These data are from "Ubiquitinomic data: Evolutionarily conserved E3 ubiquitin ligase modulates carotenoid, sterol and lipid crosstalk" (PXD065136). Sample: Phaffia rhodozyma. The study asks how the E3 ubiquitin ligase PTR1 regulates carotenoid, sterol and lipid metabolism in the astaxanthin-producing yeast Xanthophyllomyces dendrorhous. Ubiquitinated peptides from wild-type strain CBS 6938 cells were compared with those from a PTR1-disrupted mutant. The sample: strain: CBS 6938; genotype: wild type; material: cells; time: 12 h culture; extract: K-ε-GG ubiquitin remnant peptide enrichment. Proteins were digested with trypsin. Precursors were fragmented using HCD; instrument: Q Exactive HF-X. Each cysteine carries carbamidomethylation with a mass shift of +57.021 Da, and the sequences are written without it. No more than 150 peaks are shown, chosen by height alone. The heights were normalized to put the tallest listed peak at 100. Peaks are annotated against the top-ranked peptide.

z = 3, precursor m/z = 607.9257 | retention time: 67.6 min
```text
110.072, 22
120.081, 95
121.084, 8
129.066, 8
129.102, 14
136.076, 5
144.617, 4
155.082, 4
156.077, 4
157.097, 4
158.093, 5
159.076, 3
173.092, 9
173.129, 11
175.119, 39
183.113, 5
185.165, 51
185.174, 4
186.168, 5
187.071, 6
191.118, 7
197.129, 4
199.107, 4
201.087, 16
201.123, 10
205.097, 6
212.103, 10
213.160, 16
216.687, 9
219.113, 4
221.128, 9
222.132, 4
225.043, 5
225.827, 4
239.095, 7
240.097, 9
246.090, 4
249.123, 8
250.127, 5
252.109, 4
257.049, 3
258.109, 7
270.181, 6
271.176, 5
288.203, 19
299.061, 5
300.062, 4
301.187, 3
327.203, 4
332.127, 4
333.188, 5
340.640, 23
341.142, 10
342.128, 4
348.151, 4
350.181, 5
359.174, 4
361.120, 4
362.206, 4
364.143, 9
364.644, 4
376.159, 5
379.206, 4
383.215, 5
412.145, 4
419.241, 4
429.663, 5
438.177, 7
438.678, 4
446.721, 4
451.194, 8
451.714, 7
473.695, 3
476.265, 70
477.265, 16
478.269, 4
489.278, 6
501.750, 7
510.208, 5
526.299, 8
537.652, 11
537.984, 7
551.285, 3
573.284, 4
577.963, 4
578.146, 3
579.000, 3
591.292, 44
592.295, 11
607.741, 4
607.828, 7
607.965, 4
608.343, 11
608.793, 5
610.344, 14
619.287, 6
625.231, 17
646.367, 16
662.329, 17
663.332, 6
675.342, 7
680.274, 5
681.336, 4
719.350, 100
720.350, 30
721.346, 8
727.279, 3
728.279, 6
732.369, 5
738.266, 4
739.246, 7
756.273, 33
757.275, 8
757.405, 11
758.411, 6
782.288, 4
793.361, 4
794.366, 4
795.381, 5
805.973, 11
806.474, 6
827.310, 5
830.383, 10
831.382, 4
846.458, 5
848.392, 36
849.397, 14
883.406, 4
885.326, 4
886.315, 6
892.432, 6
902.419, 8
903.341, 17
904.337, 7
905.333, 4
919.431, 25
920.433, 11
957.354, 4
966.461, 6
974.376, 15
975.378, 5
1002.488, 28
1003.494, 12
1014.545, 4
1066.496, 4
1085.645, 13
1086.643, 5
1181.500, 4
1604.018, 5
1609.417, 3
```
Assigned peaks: 175.12 (y1 +R) | 288.20 (y2 +L) | 419.24 (y3 +M) | 476.27 (y4 +G) | 591.29 (y5 +D) | 662.33 (y6 +A) | 719.35 (y7 +G) | 848.39 (y8 +E) | 919.43 (y9 +A) | 1066.50 (y10 +F) | 510.21 (b5) | 625.23 (b6 +D) | 756.27 (b7 +M) | 903.34 (b8 +F) | 974.38 (b9 +A) | 158.09 (y1-NH3) | 271.18 (y2-NH3) | 573.28 (y5-H2O) | 830.38 (y8-H2O) | 738.27 (b7-H2O) | 739.25 (b7-NH3) | 885.33 (b8-H2O) | 886.32 (b8-NH3) | 957.35 (b9-NH3) | 728.28 (a7) | 129.07 (int. GA) | 159.08 (int. EG-CO) | 173.09 (int. AE-CO) | 187.07 (int. EG) | 191.12 (int. FA-CO) | 201.09 (int. AE) | 219.11 (int. FA) | 240.10 (int. AEG-H2O) | 252.11 (int. NH) | 258.11 (int. AEG) | 361.12 (int. NDM) | 110.07 (imm. H) | 120.08 (imm. F) | 121.08 (imm. F isotope) | 477.27 (y4 isotope) | 478.27 (y4 2nd isotope) | 592.30 (y5 isotope) | 663.33 (y6 isotope) | 720.35 (y7 isotope) | 757.28 (b7 isotope) | 831.38 (y8-H2O isotope) | 849.40 (y8 isotope) | 904.34 (b8 isotope) | 905.33 (b8 2nd isotope) | 920.43 (y9 isotope) | 975.38 (b9 isotope)
Top hit: GSNHNDMFAEGADGMLR [secure, 99%]
Mods: none; Molecular formula: C73H112N24O27S2; Theoretical neutral mass: 1820.7570 Da; Error: -1.0 ppm; Share of listed intensity explained: 54%; Protein match: Chorismate synthase (A0A0F7SF34); Protein's organism: Phaffia rhodozyma; Residues the ladder does not order: G1-N5